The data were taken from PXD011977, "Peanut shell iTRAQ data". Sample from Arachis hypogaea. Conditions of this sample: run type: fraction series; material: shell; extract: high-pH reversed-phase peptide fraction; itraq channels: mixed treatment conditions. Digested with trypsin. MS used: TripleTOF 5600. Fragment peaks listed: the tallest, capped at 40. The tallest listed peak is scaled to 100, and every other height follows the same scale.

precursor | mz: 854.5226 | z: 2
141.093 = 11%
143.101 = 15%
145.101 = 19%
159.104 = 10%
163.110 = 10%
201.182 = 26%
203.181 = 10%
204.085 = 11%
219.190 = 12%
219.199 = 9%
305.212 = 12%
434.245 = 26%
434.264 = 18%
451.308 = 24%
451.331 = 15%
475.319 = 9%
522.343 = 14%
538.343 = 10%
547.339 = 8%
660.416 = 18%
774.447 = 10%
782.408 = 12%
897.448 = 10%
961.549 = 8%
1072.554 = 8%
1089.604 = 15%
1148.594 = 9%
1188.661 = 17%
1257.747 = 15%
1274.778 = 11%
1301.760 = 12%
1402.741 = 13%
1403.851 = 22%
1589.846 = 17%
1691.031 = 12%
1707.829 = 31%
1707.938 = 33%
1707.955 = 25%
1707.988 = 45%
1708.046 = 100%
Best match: (itraq8)-ELLNGELIAK(itraq8)
Conf.: 0.90
Calculated monoisotopic mass: 1707.0392 Da | Mass error: -5.0 ppm | Intensity explained: 23% | Bond coverage: 4 of 9 | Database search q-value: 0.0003 | Protein's organism: Arachis hypogaea | Residues whose order the peaks leave open: N4-A9
Matched peaks: 1274.778 is y9; 547.339 is b2 +(itraq8)-EL; 660.416 is b3 +L; 1257.747 is b9; 1708.046 is precursor; 305.212 is tag ion